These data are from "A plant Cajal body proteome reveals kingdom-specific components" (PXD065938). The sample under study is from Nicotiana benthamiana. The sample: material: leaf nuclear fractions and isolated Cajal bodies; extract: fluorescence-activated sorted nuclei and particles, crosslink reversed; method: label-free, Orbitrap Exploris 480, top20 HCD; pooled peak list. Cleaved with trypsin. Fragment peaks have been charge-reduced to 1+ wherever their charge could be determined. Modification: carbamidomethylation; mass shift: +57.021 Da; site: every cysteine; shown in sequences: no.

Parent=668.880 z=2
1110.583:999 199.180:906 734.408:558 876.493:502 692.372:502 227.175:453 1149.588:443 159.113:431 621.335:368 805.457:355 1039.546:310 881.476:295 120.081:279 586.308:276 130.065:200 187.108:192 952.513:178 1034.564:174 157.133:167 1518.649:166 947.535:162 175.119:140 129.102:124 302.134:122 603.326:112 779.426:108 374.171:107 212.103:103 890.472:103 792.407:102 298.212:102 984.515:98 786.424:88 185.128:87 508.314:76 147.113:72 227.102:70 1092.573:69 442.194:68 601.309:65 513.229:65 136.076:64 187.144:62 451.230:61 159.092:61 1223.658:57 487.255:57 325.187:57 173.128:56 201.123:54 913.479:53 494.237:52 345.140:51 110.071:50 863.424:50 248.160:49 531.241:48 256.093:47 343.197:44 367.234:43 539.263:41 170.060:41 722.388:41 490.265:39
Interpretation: IIASAFPEFITK
Confidence in the match: 99%
Mods: none
Elemental formula: C65H101N13O17
Matched intensity: 48%
Bonds covered: 9 of 11
Measured neutral mass: 1335.745 Da
Stretches of unproven order: P7-E8, F9-I10
Peak annotations: immonium F = 120.081 | y(1)-18 = 129.102 | y(1) = 147.113 | IA-28 internal = 157.133 | IA internal = 185.128 | a(2) = 199.180 | PE internal = 227.102 | b(2) = 227.175 | y(2) = 248.160 | b(3) = 298.212 | IASA internal = 343.197 | b(4)-18 = 367.234 | FPE internal = 374.171 | PEFI internal = 487.255 | y(4) = 508.314 | y(11)-18^2 = 603.326 | y(6) = 734.408 | y(7) = 881.476 | y(8) = 952.513 | y(9) = 1039.546 | y(10)-18 = 1092.573 | y(10) = 1110.583 | y(11) = 1223.658